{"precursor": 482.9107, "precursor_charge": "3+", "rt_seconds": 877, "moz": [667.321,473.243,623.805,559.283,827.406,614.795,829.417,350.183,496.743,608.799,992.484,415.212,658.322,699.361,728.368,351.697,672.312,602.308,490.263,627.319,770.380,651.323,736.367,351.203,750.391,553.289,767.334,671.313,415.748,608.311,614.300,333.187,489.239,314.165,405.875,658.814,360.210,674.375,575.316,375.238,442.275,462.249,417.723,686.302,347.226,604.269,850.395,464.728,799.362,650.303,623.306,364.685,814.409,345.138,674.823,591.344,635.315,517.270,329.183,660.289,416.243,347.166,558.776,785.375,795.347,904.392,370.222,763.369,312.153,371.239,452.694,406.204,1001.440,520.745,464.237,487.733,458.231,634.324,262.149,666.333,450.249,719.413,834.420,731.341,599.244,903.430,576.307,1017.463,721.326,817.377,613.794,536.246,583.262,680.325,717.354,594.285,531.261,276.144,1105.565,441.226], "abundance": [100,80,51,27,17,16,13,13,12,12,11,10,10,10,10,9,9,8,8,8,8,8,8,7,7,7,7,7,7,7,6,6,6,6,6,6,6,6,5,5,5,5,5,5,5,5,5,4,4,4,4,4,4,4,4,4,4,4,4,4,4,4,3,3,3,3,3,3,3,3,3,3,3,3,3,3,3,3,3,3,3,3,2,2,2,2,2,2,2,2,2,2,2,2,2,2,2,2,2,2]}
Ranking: {"LSEGDDRVLEASR": "near certain"}
Chemical formula: C58H99N19O24; Calculated monoisotopic mass: 1445.7110 Da; Intensity explained: 32%; Cleavages seen: 8 of 12; Protein: Uncharacterized protein (MXAN_1626, Q1DBU5); Residues: 45-57; Organism: Myxococcus xanthus; Order taken from the database: G4-D6, L9-E10, S12-R13
Fragment assignments: y_2 (262.149), b_3-H2O (312.153), y_6-NH3^2 (329.183), y_3 (333.187), y_7^2 (415.748), y_10^2 (559.283), y_5 (575.316), y_11-H2O^2 (614.795), y_11^2 (623.805), y_12-H2O^2 (658.322), y_12-NH3^2 (658.814), y_12^2 (667.321), y_6 (674.375)

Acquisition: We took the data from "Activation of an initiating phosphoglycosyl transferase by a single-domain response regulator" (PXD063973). Biological source: Myxococcus xanthus DK 1622. Sample details: strain: DK1622 background; material: cells. Enzyme: trypsin. Instrument: Orbitrap Exploris 480 (fragmentation by HCD).